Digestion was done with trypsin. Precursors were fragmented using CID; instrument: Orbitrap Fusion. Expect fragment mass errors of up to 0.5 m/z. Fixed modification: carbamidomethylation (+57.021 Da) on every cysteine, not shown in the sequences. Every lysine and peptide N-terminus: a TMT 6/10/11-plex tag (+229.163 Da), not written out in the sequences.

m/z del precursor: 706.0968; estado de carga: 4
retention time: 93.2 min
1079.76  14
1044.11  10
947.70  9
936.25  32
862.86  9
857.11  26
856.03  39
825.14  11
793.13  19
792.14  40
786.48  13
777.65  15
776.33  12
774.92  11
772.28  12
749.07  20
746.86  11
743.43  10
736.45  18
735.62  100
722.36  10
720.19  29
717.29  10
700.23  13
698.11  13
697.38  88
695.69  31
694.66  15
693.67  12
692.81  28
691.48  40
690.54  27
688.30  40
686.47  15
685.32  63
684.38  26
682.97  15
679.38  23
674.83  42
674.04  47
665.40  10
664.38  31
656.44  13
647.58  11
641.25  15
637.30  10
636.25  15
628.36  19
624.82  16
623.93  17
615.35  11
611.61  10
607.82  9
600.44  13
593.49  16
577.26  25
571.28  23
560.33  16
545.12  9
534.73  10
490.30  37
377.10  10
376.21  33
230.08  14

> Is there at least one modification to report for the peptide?
Nope.

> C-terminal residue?
Lysine (K)

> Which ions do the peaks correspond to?
376.21 = y1 +K; 490.30 = y2 +N; 577.26 = y3 +S; 664.38 = y4 +S; 688.30 = y16^3+; 735.62 = b11^2+; 792.14 = b12^2+ +L; 856.03 = b13^2+ +Q; 936.25 = b14^2+ +C; 1044.11 = b16^2+ +SE; 1079.76 = b17^2+ +A; 560.33 = y3-NH3; 377.10 = y1 M+1; 665.40 = y4 M+1

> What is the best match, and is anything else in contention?
1) TPPFSHCDQAVLQCSEASSNK, confident

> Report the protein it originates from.
A-kinase anchor protein 11 (AKAP11, Q9UKA4), residues 915 to 935.

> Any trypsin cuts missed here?
None were missed.

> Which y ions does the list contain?
y1, y2, y3, y4 and y16.